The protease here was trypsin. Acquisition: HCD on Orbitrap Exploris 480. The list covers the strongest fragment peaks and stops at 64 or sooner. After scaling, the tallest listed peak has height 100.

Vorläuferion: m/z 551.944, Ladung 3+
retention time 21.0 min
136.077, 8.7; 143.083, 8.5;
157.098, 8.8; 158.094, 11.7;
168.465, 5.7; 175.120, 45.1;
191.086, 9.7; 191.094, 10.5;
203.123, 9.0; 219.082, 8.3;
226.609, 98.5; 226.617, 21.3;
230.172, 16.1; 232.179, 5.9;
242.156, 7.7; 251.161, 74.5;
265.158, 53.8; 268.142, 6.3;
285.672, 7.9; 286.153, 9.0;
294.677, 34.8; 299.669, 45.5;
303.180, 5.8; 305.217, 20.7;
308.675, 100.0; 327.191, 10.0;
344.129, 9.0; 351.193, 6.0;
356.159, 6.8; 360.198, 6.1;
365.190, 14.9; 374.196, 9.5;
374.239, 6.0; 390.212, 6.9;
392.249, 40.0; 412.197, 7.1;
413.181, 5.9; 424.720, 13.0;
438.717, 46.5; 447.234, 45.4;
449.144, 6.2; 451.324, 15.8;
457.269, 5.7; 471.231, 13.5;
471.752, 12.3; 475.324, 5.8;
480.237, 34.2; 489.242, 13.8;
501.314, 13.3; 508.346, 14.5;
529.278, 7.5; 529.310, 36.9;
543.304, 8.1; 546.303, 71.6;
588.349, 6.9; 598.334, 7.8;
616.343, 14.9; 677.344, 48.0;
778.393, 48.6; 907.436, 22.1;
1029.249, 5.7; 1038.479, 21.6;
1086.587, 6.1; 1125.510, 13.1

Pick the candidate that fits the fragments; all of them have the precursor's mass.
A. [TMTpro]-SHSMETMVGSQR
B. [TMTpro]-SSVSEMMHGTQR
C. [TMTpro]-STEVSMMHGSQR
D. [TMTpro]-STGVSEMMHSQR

Selected: A, [TMTpro]-SHSMETMVGSQR. Matched b and y ion counts: 18 for A, 3 for B, 5 for C and 4 for D.

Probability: 99%
Identified fragments: b3^2+ (308.675) | y5 (546.303) | b2^2+ (265.158) | y7 (778.393) | y6 (677.344) | b5^2+ (438.717) | b3-H2O^2+ (299.669) | y4 (447.234) | y1 (175.120) | b1 (392.249) | b2 (529.310) | b6-H2O^2+ (480.237) | y8 (907.436) | y9 (1038.479) | whole tag (305.217) | b3 (616.343) | b4-H2O^2+ (365.190) | b6^2+ (489.242) | a2 (501.314) | y10 (1125.510) | y1-NH3 (158.094) | internal SM-CO (191.086) | b4^2+ (374.196) | y2-NH3 (286.153) | internal VG (157.098) | internal SM (219.082) | b3-H2O (598.334) | y5-NH3 (529.278) | y3 (390.212) | a3 (588.349) | y2 (303.180)